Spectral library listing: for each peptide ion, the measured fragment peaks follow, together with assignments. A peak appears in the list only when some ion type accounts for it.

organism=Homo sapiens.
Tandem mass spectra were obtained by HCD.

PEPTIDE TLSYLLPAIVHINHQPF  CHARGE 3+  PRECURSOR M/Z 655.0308
101.071 9 Imm-Q
110.072 40 Imm-H
120.081 41 Imm-F
136.076 14 Imm-Y
187.144 100 a2
199.180 3 internal LL-CO
201.123 2 internal LS
215.139 34 b2
223.108 13 internal SY-CO
227.175 3 internal LL
249.160 3 internal YL-CO
251.103 22 internal SY
263.139 40 y2
277.155 6 internal YL
284.160 8 b3-H2O
302.169 5 b3
346.177 4 internal LSY-H2O
364.186 33 internal LSY
447.223 2 b4-H2O
477.273 3 internal LSYL
560.305 2 b5-H2O
636.846 16 y11²⁺
693.389 11 y12²⁺
749.924 3 y13²⁺
750.429 4 y13²⁺ iso1
892.445 5 y7
991.502 5 y8
1272.689 19 y11
1273.685 21 y11 iso1
ID confidence: 0.99

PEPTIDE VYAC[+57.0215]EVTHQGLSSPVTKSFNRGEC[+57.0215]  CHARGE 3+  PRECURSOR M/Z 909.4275
101.072 6 Imm-Q
110.071 29 Imm-H
120.081 7 Imm-F
133.043 11 Imm-C(cam)
136.076 99 Imm-Y
169.134 18 internal PV-CO
179.048 19 y1
185.093 6 internal SP
197.130 6 internal PV
201.124 8 internal VT
230.150 22 internal TK
232.075 5 internal AC[+57.0215]
235.145 99 a2
263.137 47 b2
290.081 8 y2-H2O
334.174 9 b3
361.118 10 internal AC[+57.0215]E
505.249 7 internal SFNR
521.217 10 y4
623.251 7 b5
635.256 7 y5
647.815 6 y11²⁺
691.320 8 y12²⁺
782.324 19 y6
798.366 8 y21³⁺
869.348 100 y7
875.418 9 y16-NH3²⁺
952.451 7 y17²⁺
952.950 12 y17²⁺ iso1
997.457 36 y8
1098.501 48 y9
1197.562 16 y10
1232.564 25 y22²⁺
1294.622 37 y11
1381.641 8 y12
1468.672 12 y13
1638.761 20 y15
ID confidence: 0.99

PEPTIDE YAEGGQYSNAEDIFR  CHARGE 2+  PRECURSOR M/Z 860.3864
136.076 45 Imm-Y
175.119 20 y1
186.087 10 internal GQ
201.086 11 internal AE
207.113 50 a2
235.108 54 b2
243.110 17 internal GGQ
258.108 7 internal AEG
322.187 24 y2
349.150 3 internal GQY
364.150 14 b3
372.150 8 internal EGGQ
421.170 5 b4
435.271 30 y3
450.202 3 a5
478.194 2 b5
550.299 16 y4
578.257 3 a6
589.231 6 b6-NH3
606.252 11 b6
679.341 23 y5
743.333 3 y13²⁺
750.377 27 y6
769.317 5 b7
847.394 6 y7-NH3
851.865 7 precursor-NH3²⁺
864.421 32 y7
933.444 3 y8-H2O
934.426 3 y8-NH3
951.452 100 y8
1114.516 83 y9
1225.555 6 y10-NH3
1242.575 20 y10
1299.592 22 y11
1356.617 40 y12
1467.662 3 y13-H2O
1485.655 17 y13
ID confidence: 0.99